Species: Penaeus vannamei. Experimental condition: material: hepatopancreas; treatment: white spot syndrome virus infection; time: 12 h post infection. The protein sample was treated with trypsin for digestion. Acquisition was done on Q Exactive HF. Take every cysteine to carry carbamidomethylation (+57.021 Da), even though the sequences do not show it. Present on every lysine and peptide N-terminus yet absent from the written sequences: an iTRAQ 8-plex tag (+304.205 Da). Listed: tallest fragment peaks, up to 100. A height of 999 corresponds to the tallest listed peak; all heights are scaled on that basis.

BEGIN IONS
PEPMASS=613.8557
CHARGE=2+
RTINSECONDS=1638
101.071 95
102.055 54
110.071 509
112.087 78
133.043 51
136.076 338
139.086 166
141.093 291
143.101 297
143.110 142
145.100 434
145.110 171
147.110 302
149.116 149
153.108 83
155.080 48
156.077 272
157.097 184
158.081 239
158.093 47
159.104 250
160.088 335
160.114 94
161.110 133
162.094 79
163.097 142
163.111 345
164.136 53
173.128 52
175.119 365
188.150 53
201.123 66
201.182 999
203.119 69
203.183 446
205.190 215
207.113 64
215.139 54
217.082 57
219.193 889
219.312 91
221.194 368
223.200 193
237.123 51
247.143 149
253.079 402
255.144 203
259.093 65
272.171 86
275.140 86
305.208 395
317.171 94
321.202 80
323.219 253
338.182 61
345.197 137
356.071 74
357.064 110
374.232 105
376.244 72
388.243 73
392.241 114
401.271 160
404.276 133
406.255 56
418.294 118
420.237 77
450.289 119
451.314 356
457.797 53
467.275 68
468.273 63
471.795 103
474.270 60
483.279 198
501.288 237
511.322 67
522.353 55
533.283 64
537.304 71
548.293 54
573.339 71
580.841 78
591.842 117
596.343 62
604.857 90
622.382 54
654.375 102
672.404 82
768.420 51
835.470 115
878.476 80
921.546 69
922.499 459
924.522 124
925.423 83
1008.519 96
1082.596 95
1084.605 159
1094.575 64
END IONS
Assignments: y1 +R (175.119); y2 +P (272.171); y4 +TT (474.270); y5 +V (573.339); y6 +V (672.404); y7 +Y (835.470); b1 +S (392.241); b3 +YV (654.375); y1-NH3 (158.093); y2-NH3 (255.144); b2-H2O (537.304); precursor-H2O++ (604.857); R-NH3 immonium (112.087); Y immonium (136.076)
Candidate: SYVVTTPR
How sure: fair, 80%
Neutral mass: 1225.697 Da